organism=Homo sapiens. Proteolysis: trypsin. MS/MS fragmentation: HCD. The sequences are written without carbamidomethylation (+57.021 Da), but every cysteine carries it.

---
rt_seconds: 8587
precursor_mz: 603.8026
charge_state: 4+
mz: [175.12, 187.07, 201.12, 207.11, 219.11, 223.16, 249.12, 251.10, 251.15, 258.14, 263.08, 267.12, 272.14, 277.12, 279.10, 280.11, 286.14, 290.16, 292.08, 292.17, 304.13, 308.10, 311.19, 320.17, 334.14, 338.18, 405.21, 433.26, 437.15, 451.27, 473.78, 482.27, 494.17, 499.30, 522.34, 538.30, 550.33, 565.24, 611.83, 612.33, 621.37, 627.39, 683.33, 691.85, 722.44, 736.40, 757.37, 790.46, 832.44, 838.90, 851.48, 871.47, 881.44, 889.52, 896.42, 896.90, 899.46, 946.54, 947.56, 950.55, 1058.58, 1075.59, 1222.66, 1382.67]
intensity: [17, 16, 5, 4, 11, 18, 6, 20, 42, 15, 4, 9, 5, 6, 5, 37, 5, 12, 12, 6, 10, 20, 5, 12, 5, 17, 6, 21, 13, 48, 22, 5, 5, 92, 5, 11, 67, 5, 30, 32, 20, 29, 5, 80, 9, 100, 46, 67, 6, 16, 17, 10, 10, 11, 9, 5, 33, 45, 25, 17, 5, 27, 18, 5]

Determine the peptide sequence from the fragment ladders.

The precursor ion at m/z 603.8026 carries charge 4+, so its neutral mass is 2411.181 Da.

Take water plus a proton (19.018) as the start and read the y series from the C-terminus:
y1 175.12: +156.10 = R
y ion 499.30: +324.18 = an unassigned stretch
y ion 627.39: +128.09 = K
y ion 790.46: +163.07 = Y
y ion 889.52: +99.06 = V
y ion 946.54: +57.02 = G
y ion 1075.59: +129.05 = E
y ion 1222.66: +147.07 = F
From: last y ion; to: whole peptide (MH+); difference: 1189.53 = an unassigned stretch

With a proton (1.007) as the starting point, the b ladder from the N-terminus reads:
b2 251.15: +250.14 = tentatively H + L/I, order unknown
b3 338.18: +87.03 = S
b4 451.27: +113.09 = L/I
b5 550.33: +99.06 = V
b6 621.37: +71.04 = A
b7 736.40: +115.03 = D
b8 899.46: +163.06 = Y

Given the precursor mass, the b ion at 899.46 and the y ion at 1222.66 break bonds that are 291.08 apart: tentatively C(+57.02) + M, order unknown

Reading, N- to C-terminus: (250.14 Da)SLVADY(291.08 Da)FEGVYK(324.18 Da)R (unresolved stretches are given as masses). Read L as L or I.

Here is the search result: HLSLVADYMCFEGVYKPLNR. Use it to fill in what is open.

250.14 Da is HL, whose residues add up to 250.143.
291.08 Da is MC(cam), whose residues add up to 291.071.
324.18 Da is PLN, whose residues add up to 324.180.
The whole peptide comes to 2411.177 Da, against 2411.181 measured.

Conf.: very high
Fragment ions: {"175.12": "y1", "499.30": "y4", "627.39": "y5", "790.46": "y6", "889.52": "y7", "946.54": "y8", "473.78": "y8^2", "1075.59": "y9", "538.30": "y9^2", "1222.66": "y10", "611.83": "y10^2", "691.85": "y11^2", "757.37": "y12^2", "838.90": "y13^2", "896.42": "y14^2", "251.15": "b2", "338.18": "b3", "451.27": "b4", "550.33": "b5", "621.37": "b6", "311.19": "b6^2", "736.40": "b7", "899.46": "b8", "272.14": "y2-17", "482.27": "y4-17", "683.33": "y11-17^2", "320.17": "b3-18", "433.26": "b4-18", "881.44": "b8-18", "223.16": "a2", "522.34": "a5", "871.47": "a8", "187.07": "int. AD", "201.12": "int. LS", "249.12": "int. FE-28", "251.10": "int. DY-28", "277.12": "int. FE", "279.10": "int. DY", "280.11": "int. CF-28", "286.14": "int. VAD", "292.08": "int. MC", "292.17": "int. YK", "308.10": "int. CF", "334.14": "int. FEG", "437.15": "int. CFE", "494.17": "int. CFEG", "612.33": "y10^2 isotope"}